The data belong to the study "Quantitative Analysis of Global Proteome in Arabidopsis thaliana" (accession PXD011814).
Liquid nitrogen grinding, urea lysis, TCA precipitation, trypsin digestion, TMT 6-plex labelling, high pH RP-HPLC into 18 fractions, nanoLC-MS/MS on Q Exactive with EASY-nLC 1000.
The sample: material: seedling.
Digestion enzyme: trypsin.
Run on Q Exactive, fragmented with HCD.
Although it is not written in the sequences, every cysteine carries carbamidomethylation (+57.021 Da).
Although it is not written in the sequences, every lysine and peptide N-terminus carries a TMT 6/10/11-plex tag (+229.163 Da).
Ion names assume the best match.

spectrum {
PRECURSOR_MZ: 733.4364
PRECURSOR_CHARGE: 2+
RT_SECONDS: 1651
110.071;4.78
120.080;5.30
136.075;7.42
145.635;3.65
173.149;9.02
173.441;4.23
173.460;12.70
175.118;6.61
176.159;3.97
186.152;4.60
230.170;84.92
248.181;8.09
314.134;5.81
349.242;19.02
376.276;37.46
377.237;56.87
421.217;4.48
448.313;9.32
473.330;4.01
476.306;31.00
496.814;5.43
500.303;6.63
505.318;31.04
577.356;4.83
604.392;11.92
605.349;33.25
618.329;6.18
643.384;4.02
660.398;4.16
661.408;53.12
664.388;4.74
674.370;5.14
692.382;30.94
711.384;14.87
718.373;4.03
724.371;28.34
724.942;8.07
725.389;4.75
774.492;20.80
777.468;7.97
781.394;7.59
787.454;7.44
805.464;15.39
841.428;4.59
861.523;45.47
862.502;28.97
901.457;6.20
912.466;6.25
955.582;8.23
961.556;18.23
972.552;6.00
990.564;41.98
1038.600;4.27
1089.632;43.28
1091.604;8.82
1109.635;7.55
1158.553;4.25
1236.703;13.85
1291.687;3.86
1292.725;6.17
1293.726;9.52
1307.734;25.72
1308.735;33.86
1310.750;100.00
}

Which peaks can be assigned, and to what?
376.276  y1+ +K
505.318  y2+ +E
604.392  y3+ +V
661.408  y4+ +G
774.492  y5+ +L
861.523  y6+ +S
990.564  y7+ +E
1089.632  y8+ +V
377.237  b1+ +F
476.306  b2+ +V
605.349  b3+ +E
692.382  b4+ +S
805.464  b5+ +L
961.556  b7+ +GV
972.552  y7-H2O+
674.370  b4-H2O+
787.454  b5-H2O+
349.242  a1+
448.313  a2+
577.356  a3+
664.388  a4+
777.468  a5+
120.080  imm. F
230.170  intact tag

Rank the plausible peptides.
FVESLGVEK
Estimated probability: 0.99
Next best: none

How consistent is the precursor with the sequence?
Against the calculated m/z of 733.4370, the error is -0.8 ppm.

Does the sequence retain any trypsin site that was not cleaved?
None.

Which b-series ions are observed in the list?
b1, b2, b3, b4, b5 and b7.

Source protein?
Ribulose bisphosphate carboxylase/oxygenase activase, chloroplastic (RCA, P10896), residues 360 to 368 (not unique: other genes encoding it, 1).